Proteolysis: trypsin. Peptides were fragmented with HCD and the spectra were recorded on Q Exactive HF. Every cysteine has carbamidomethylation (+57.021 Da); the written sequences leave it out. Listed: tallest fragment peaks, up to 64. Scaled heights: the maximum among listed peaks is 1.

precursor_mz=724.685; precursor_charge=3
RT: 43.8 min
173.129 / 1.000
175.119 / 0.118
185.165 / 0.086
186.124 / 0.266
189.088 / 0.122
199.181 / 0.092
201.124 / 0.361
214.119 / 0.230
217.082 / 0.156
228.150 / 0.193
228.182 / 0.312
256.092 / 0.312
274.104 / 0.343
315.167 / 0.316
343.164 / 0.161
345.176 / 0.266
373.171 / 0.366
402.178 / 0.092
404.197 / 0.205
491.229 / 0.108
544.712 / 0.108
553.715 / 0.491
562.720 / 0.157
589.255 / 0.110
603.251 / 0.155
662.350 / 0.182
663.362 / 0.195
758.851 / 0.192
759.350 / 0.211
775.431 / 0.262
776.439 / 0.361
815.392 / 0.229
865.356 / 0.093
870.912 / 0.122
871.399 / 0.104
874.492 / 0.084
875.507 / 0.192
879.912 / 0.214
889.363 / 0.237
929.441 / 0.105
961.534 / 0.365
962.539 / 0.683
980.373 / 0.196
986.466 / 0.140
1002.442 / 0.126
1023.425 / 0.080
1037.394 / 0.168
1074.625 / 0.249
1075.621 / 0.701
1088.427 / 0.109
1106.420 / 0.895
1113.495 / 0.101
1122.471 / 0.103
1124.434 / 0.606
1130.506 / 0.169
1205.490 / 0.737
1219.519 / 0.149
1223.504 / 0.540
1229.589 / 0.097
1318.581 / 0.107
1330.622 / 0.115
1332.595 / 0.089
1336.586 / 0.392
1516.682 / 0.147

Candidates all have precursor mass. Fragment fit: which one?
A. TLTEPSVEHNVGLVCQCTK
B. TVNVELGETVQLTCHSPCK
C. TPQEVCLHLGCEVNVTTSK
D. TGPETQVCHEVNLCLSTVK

Best fit: B
Count of matched b and y ions: 0 for A, 15 for B, 0 for C and 0 for D.

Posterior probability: 0.99
Peak labels:
173.129 → a2+
201.124 → b2+
315.167 → b3+
889.363 → y7+
815.392 → y14++
879.912 → y15++
759.350 → y13++ isotope
404.197 → y3+
758.851 → y13++
1130.506 → y9+
343.164 → internal-NVE
1516.682 → y13+
986.466 → y17++
1002.442 → y8+
870.912 → y15-H2O++
1330.622 → y11+
491.229 → y4+
929.441 → y16++
871.399 → y15-NH3++
1113.495 → y9-NH3+
1229.589 → y10+
Likely also present: DTGVISVLTTGLDR (2+, m/z 723.89): y1+ 175.119, b2+ 217.082, b3+ 274.104, b4+ 373.171, y6+ 662.350, y7+ 775.431, y9+ 961.534